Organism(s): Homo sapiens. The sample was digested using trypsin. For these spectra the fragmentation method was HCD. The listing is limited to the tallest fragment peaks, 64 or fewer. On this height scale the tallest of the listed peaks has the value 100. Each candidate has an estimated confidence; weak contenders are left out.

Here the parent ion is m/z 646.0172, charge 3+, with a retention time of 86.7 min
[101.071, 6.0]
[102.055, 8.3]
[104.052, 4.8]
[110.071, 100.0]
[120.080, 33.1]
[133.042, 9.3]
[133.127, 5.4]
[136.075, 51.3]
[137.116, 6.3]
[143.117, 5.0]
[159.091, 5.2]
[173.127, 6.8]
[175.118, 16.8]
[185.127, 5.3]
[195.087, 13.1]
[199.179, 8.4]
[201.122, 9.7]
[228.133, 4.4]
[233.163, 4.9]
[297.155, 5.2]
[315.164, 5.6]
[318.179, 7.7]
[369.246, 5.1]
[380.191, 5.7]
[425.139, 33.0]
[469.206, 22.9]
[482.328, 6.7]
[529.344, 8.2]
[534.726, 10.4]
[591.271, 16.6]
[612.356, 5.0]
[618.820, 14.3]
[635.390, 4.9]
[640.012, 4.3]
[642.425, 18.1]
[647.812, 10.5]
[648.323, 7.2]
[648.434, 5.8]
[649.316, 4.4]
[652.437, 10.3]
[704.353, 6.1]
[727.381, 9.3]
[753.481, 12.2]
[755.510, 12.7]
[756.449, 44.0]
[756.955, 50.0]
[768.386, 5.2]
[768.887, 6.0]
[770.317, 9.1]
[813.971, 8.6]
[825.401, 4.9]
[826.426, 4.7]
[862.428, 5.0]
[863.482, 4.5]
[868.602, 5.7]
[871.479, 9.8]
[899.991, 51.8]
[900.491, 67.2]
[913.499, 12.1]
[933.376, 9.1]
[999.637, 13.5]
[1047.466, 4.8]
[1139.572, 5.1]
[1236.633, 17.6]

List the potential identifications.
HGDDLRQDMLILQILR [firm]

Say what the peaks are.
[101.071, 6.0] imm. Q
[102.055, 8.3] unassigned
[104.052, 4.8] imm. M
[110.071, 100.0] imm. H
[120.080, 33.1] unassigned
[133.042, 9.3] unassigned
[133.127, 5.4] unassigned
[136.075, 51.3] unassigned
[137.116, 6.3] unassigned
[143.117, 5.0] unassigned
[159.091, 5.2] unassigned
[173.127, 6.8] unassigned
[175.118, 16.8] y1
[185.127, 5.3] unassigned
[195.087, 13.1] b2
[199.179, 8.4] unassigned
[201.122, 9.7] unassigned
[228.133, 4.4] unassigned
[233.163, 4.9] unassigned
[297.155, 5.2] unassigned
[315.164, 5.6] unassigned
[318.179, 7.7] unassigned
[369.246, 5.1] unassigned
[380.191, 5.7] unassigned
[425.139, 33.0] b4
[469.206, 22.9] b8 2+
[482.328, 6.7] unassigned
[529.344, 8.2] y4
[534.726, 10.4] b9 2+
[591.271, 16.6] b10 2+
[612.356, 5.0] unassigned
[618.820, 14.3] unassigned
[635.390, 4.9] unassigned
[640.012, 4.3] precursor-H2O 3+
[642.425, 18.1] y5
[647.812, 10.5] b11 2+
[648.323, 7.2] unassigned
[648.434, 5.8] unassigned
[649.316, 4.4] unassigned
[652.437, 10.3] unassigned
[704.353, 6.1] b12 2+
[727.381, 9.3] unassigned
[753.481, 12.2] unassigned
[755.510, 12.7] y6
[756.449, 44.0] y12 2+
[756.955, 50.0] y12 2+ isotope
[768.386, 5.2] b13 2+
[768.887, 6.0] b13 2+ isotope
[770.317, 9.1] unassigned
[813.971, 8.6] y13 2+
[825.401, 4.9] unassigned
[826.426, 4.7] unassigned
[862.428, 5.0] unassigned
[863.482, 4.5] unassigned
[868.602, 5.7] y7
[871.479, 9.8] y14 2+
[899.991, 51.8] y15 2+
[900.491, 67.2] y15 2+ isotope
[913.499, 12.1] unassigned
[933.376, 9.1] unassigned
[999.637, 13.5] y8
[1047.466, 4.8] unassigned
[1139.572, 5.1] unassigned
[1236.633, 17.6] unassigned